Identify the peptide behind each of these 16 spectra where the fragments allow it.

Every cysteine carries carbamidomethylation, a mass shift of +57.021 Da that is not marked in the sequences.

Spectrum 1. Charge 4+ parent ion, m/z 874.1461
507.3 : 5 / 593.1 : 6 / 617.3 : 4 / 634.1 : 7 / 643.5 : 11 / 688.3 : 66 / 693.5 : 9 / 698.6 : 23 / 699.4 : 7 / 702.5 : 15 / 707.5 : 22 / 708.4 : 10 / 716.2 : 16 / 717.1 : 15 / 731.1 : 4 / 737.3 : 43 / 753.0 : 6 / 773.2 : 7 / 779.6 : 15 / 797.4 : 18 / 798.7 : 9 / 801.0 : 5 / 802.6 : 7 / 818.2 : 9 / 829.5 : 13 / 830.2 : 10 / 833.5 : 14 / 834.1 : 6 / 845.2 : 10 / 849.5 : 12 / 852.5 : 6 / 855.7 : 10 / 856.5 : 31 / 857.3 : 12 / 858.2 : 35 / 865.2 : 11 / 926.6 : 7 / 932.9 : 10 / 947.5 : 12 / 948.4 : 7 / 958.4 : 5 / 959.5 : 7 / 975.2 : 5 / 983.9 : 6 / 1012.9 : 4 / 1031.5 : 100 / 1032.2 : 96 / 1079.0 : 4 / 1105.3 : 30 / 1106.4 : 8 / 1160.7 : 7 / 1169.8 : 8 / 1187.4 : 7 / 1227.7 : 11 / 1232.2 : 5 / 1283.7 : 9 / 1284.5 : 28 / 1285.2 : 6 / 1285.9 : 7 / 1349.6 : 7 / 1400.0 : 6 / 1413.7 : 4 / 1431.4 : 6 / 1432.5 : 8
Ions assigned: none made
Match: unknown

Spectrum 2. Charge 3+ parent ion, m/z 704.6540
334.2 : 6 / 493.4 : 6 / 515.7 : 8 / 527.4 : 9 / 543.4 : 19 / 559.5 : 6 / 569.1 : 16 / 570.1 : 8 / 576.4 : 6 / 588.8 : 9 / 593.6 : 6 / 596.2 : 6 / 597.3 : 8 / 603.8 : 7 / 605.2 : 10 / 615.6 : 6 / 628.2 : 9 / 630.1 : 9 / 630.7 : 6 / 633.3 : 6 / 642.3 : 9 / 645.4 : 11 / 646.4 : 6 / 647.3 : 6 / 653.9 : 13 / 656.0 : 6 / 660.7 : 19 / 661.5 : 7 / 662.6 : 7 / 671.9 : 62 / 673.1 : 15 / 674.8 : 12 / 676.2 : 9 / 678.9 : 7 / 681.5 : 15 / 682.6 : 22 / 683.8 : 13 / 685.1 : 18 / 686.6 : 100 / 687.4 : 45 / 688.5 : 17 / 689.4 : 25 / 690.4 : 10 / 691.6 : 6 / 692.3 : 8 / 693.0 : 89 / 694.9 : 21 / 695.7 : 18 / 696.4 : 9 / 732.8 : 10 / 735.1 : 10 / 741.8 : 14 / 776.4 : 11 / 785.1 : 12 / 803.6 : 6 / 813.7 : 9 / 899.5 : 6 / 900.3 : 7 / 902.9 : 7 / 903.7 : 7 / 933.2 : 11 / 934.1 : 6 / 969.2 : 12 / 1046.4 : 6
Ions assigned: 543.4: y5, 813.7: y17(2+), 645.4: b7, 1046.4: b12, 605.2: b13(2+), 741.8: b16(2+), 628.2: b7-NH3, 689.4: b15-H2O(2+), 732.8: b16-H2O(2+), 785.1: y16(2+) or b17(2+)
Match: QAGDDGTGSSLGYDASSPASLR, probability 90%

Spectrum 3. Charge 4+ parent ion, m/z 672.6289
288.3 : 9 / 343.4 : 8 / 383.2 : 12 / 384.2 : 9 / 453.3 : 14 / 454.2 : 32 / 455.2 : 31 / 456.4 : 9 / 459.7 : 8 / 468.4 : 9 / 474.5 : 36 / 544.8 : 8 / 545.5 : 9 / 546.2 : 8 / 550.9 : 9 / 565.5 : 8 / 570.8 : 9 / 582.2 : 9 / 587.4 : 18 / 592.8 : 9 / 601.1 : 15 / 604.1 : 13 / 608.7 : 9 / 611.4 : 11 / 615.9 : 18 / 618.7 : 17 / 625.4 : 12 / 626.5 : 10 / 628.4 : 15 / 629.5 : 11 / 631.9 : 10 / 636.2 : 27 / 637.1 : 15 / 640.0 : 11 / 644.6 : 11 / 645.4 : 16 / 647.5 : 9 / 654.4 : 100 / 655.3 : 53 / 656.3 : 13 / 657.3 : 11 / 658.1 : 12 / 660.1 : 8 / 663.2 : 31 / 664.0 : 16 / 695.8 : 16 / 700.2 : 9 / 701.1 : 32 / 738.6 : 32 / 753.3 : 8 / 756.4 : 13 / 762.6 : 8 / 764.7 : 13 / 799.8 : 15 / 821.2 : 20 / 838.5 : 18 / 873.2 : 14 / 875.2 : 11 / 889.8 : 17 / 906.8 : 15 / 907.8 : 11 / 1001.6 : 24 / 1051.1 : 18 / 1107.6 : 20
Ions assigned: 288.3: y2, 474.5: y3, 587.4: y4, 700.2: y13(2+), 545.5: b10(2+), 645.4: b12(2+), 695.8: b13(2+), 753.3: b14(2+), 873.2: b17(2+), 1001.6: b20(2+), 1051.1: b21(2+), 1107.6: b22(2+), 756.4: y14(2+) or y21(3+)
Match: LLPPRQDVAVSLTDPAAADAVLWLR, probability 90%

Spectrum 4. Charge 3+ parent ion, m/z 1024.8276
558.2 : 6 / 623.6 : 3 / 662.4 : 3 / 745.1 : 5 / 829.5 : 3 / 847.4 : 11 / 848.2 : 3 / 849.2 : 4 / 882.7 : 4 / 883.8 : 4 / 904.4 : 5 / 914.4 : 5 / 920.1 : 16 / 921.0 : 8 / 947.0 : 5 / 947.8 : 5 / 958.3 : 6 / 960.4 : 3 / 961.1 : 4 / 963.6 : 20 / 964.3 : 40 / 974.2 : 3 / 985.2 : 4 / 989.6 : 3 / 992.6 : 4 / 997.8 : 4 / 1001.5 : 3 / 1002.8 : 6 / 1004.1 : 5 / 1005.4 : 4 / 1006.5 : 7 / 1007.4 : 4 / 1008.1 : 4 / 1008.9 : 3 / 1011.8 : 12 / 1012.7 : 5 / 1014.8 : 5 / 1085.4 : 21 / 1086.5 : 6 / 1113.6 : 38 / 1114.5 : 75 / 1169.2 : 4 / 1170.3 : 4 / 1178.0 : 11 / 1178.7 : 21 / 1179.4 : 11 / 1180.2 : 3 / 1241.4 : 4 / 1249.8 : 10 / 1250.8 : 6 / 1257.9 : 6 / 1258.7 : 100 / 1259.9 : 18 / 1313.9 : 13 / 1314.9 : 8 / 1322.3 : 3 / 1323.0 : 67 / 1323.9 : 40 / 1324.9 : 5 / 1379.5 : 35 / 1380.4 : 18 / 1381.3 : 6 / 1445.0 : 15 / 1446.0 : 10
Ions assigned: 745.1: y13(2+), 947.0: y16(2+), 1011.8: y17(2+), 1085.4: y18(2+), 1113.6: y19(2+), 1178.0: y20(2+), 1323.0: y22(2+), 1379.5: y23(2+), 920.1: y23(3+), 1445.0: y24(2+), 963.6: y24(3+), 558.2: b5, 847.4: b7, 904.4: b8, 1114.5: y9-H2O, 1313.9: y22-H2O(2+) or y22-NH3(2+), 848.2: b7 isotope
Match: ALMLECEGFEQYISGVILHDETVYQK, probability 90%

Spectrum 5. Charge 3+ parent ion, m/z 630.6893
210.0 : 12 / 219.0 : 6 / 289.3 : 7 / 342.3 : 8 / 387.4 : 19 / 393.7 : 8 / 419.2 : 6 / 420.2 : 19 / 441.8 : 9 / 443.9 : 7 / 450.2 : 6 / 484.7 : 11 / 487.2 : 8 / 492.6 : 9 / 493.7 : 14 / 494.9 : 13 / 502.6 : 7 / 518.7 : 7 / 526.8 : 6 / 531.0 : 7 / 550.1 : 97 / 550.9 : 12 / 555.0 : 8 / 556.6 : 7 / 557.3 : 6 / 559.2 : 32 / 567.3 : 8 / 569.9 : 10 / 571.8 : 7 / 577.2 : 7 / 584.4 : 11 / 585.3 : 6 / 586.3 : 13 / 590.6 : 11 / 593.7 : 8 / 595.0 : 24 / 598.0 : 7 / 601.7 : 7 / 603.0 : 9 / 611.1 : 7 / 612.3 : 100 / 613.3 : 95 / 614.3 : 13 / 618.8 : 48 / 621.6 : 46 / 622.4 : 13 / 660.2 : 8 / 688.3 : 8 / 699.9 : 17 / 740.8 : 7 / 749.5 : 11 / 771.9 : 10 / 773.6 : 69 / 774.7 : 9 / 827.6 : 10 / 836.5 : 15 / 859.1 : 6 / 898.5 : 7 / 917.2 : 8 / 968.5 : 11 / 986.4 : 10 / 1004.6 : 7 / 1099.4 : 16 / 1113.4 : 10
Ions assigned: 773.6: y7, 387.4: y7(2+), 443.9: y8(2+), 531.0: y10(2+), 836.5: y17(2+), 219.0: b2, 688.3: b7, 1004.6: b11, 559.2: b12(2+), 699.9: b15(2+), 749.5: b16(2+), 827.6: y17-H2O(2+), 450.2: b10-H2O(2+), 550.1: b12-H2O(2+), 774.7: y7 isotope
Match: FAVVSALAASSLPALVMSR, probability 90%

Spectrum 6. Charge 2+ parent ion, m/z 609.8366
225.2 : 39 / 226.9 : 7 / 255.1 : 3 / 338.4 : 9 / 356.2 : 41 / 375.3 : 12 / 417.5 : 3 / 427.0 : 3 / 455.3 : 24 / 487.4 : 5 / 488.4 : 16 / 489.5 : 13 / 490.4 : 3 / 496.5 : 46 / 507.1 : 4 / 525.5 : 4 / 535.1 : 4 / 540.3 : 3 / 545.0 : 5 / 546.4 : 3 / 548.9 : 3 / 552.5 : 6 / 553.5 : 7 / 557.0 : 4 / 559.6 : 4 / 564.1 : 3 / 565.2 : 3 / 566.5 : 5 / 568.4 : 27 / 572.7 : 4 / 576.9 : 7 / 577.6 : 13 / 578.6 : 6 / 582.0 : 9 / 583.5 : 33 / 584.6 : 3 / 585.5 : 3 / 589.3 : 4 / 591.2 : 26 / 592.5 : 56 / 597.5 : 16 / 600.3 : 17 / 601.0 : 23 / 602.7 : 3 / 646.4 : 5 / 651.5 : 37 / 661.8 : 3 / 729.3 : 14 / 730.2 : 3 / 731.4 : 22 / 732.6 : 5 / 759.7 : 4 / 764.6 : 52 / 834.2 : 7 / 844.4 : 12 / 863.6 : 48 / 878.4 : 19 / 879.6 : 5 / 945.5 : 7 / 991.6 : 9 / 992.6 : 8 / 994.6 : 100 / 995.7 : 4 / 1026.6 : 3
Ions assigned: 375.3: y3, 488.4: y4, 651.5: y5, 764.6: y6, 863.6: y7, 994.6: y8, 566.5: y9(2+), 225.2: b2, 356.2: b3, 455.3: b4, 568.4: b5, 731.4: b6, 844.4: b7, 945.5: b8, 1026.6: b9-H2O, 601.0: parent-H2O(2+), 732.6: b6 isotope, 995.7: y8 isotope
Match: SHMVLYITVR, probability 99%

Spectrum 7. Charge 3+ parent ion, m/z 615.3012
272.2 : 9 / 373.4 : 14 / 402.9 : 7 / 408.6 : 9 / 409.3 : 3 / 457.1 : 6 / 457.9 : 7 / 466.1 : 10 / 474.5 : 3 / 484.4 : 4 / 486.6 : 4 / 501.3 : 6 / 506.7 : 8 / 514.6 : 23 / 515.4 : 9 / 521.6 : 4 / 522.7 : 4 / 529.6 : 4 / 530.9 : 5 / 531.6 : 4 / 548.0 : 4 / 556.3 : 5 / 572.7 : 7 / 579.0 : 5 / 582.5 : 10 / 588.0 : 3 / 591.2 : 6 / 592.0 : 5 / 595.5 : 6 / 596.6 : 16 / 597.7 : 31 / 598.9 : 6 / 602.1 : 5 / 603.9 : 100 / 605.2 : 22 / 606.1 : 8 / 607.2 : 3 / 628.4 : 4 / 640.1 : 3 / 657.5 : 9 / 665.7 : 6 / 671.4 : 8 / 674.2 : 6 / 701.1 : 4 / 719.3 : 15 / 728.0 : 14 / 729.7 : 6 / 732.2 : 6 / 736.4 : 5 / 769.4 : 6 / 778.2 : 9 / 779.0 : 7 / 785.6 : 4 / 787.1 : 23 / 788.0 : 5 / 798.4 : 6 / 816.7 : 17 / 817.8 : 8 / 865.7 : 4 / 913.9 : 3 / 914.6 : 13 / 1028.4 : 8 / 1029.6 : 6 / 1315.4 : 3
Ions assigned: 272.2: y2, 373.4: y3, 719.3: y7, 816.7: y8, 466.1: y9(2+), 671.4: b7, 914.6: b9, 1028.4: b10, 514.6: b10(2+), 657.5: b13(2+), 701.1: b14(2+), 736.4: b15(2+), 787.1: b16(2+), 798.4: y8-H2O, 778.2: b16-H2O(2+), 817.8: y8 isotope, 1029.6: b10 isotope
Match: TRGAADVNENPTSSATPR, probability 99%

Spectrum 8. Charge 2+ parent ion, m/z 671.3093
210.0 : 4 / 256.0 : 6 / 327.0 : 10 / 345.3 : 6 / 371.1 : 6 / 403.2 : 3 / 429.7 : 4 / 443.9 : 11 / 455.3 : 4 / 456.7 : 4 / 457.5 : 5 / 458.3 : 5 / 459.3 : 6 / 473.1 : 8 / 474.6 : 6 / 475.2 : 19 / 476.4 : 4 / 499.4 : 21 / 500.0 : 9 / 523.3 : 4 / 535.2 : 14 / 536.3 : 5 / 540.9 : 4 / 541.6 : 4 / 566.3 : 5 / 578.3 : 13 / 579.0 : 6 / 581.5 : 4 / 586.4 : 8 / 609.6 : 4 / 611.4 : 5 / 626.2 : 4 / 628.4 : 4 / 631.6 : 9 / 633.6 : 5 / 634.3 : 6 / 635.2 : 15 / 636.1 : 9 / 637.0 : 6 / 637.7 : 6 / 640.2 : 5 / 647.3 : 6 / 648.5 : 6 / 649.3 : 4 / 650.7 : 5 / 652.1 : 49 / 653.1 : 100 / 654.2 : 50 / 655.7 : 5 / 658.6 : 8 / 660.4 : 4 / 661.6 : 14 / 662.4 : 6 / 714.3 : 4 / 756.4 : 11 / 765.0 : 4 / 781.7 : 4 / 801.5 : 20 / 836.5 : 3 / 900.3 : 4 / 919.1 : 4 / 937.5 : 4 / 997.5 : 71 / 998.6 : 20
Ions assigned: 586.4: y4, 714.3: y5, 801.5: y6, 997.5: y8, 499.4: y8(2+), 535.2: y9(2+), 578.3: y10(2+), 345.3: b4, 628.4: b7, 756.4: b8, 256.0: b3-H2O, 327.0: b4-H2O, 523.3: b6-H2O, 998.6: y8 isotope
Match: DASAPVSQYM(ox)TR, probability 99%

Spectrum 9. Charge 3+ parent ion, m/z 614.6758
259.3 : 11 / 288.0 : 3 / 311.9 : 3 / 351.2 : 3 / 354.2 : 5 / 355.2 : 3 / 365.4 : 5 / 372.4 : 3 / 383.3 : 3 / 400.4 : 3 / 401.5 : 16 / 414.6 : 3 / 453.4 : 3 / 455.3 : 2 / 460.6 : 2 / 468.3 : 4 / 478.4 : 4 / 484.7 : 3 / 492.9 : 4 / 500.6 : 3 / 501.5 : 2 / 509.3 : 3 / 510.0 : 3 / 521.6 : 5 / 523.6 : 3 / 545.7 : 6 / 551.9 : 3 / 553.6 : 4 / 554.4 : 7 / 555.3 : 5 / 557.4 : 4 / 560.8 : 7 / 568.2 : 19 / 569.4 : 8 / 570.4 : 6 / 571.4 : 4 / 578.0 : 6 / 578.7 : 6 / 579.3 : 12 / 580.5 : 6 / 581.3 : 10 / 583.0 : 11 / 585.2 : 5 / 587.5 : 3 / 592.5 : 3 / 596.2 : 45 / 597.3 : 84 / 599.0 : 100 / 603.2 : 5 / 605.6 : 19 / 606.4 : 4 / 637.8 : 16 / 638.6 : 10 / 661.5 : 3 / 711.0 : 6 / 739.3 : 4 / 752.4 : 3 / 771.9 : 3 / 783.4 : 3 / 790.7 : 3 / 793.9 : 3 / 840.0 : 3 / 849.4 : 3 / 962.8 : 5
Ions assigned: 365.4: y3, 521.6: y5, 962.8: y9, 637.8: y12(2+), 455.3: b5
Match: AALQAIALQLNDVVGSMK, probability 90%

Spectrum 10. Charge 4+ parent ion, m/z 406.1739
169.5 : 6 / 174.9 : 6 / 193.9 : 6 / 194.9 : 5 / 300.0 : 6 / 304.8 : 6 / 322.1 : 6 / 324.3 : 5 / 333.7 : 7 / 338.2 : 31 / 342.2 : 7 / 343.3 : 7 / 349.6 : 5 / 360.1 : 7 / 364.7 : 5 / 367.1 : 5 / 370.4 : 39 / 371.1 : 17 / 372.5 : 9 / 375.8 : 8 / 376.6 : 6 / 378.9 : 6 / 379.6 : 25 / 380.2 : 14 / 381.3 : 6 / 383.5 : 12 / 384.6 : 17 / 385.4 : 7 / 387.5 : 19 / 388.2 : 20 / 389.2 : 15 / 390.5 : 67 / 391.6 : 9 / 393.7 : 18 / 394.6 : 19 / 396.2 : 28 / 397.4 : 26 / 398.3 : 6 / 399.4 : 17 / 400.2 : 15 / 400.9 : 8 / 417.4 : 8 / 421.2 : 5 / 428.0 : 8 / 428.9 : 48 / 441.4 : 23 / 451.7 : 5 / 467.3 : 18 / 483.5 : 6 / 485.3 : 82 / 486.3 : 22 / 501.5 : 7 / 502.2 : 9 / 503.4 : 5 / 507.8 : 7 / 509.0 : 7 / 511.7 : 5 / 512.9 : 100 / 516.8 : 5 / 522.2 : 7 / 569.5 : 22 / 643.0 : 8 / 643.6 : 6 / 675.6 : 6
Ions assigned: 338.2: y2, 485.3: y3, 512.9: b8(2+), 569.5: b9(2+), 428.9: b10(3+), 467.3: y3-H2O
Match: HGKYM(ox)ACCLM(ox)YR, probability 99%

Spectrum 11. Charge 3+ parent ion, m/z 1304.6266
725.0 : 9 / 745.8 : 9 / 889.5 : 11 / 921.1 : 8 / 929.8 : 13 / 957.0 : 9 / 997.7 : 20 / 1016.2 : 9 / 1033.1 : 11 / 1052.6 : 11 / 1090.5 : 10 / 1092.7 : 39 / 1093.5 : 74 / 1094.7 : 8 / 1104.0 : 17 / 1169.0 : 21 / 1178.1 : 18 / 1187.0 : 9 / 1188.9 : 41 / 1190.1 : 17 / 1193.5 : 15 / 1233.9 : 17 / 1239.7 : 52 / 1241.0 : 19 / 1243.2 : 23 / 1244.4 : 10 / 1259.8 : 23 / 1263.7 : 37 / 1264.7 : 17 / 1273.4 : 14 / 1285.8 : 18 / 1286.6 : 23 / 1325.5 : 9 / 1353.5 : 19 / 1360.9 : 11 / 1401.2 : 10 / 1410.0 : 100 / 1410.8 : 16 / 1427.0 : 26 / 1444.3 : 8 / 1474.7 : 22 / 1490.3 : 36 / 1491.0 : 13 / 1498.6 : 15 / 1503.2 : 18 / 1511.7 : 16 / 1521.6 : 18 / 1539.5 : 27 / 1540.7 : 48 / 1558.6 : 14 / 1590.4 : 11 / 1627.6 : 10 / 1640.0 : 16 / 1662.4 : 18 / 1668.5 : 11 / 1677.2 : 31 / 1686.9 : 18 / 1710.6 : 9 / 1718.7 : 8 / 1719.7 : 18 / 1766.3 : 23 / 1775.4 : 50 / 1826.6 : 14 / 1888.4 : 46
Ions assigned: none made
Match: none found

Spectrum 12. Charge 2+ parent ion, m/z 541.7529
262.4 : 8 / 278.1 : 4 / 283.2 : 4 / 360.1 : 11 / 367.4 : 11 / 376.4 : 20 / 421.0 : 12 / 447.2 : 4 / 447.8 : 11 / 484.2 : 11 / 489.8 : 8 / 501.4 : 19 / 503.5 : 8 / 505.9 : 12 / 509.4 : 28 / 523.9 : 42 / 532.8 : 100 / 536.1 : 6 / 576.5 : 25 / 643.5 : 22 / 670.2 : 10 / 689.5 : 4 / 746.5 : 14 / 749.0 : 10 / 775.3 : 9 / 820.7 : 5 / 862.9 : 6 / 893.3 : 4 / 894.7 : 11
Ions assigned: none made
Match: not identified

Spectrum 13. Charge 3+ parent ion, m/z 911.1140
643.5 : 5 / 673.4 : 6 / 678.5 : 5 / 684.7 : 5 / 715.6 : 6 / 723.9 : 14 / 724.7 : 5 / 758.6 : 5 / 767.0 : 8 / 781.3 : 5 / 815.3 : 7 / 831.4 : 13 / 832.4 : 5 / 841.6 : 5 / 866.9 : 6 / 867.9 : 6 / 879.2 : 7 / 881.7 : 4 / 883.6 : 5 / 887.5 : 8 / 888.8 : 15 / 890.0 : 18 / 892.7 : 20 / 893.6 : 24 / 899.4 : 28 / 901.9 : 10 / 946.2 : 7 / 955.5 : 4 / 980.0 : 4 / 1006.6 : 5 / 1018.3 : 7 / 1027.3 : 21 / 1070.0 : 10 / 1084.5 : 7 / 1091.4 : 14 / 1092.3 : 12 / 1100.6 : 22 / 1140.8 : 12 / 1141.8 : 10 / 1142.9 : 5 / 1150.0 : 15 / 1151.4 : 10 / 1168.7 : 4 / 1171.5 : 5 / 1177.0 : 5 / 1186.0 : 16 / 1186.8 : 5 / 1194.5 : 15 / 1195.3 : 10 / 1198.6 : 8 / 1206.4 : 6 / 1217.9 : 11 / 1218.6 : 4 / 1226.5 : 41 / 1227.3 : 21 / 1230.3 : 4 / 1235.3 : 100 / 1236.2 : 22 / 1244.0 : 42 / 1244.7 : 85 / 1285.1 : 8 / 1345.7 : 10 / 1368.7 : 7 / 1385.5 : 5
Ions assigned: none made
Match: none found

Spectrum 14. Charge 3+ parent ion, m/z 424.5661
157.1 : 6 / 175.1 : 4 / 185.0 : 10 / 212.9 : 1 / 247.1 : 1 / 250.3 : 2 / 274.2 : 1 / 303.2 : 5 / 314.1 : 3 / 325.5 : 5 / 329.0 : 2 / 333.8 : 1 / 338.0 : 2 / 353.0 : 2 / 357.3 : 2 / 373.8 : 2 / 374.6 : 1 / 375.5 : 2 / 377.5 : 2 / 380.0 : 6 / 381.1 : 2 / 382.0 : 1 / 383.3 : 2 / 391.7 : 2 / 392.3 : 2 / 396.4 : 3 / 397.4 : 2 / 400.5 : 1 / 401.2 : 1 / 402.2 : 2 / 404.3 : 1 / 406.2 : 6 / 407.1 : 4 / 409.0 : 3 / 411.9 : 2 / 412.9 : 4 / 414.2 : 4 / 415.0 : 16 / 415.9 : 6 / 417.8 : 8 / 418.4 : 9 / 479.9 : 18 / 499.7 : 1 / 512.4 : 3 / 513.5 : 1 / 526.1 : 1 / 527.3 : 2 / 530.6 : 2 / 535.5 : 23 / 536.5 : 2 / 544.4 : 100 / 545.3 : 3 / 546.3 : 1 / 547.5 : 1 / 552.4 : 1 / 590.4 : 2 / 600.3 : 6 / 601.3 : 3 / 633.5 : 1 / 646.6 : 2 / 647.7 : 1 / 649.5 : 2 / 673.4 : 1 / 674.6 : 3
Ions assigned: 175.1: y1, 380.0: y6(2+), 479.9: y8(2+), 415.0: y7(2+) or a4
Match: AEIEALDELIR, probability 70% or other, probability 30%

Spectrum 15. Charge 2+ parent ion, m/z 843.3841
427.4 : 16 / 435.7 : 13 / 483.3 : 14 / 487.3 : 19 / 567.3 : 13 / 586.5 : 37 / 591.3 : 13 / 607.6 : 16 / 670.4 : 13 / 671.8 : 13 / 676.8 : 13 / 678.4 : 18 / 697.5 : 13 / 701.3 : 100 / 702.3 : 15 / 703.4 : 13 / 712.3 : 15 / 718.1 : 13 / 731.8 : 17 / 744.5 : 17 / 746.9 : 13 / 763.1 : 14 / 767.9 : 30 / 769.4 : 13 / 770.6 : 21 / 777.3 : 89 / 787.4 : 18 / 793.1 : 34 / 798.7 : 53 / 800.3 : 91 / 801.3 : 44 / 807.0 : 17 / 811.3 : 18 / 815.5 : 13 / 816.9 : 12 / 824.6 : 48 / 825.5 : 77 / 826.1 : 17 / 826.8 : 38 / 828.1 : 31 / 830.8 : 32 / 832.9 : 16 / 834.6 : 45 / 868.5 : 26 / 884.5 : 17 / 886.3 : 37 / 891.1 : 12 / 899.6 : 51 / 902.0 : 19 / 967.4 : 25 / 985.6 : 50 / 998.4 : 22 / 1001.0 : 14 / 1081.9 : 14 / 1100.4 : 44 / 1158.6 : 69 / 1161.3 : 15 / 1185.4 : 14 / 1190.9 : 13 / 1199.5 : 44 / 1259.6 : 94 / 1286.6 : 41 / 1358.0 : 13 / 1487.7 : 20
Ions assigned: none made
Match: none found

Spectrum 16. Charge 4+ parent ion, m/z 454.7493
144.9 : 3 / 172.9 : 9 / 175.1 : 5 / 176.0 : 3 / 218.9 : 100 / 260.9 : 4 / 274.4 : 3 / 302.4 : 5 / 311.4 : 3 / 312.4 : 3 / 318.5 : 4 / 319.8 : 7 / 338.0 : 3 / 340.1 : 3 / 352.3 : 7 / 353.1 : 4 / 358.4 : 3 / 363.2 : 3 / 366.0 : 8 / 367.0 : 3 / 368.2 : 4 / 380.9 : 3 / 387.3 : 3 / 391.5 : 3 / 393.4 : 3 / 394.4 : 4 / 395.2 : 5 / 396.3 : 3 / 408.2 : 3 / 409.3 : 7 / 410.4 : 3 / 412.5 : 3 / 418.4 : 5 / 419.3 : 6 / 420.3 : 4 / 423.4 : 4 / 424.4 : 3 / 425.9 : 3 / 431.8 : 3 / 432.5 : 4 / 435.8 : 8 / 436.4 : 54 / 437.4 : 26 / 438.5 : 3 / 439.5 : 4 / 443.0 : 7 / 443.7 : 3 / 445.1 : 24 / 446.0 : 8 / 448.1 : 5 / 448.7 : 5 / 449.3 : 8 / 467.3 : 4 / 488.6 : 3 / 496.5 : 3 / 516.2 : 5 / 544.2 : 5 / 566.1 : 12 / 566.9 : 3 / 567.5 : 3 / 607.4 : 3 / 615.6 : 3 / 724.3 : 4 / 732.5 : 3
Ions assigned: none made
Match: none found

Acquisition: Organism: Trypanosoma brucei. The sample: material: bloodstream-form cells, affinity-purified protein complexes; extract: tandem affinity purification eluate. Digestion was done with trypsin. Data were collected with CID fragmentation on LTQ Orbitrap. Expect fragment mass errors of up to 0.5 m/z.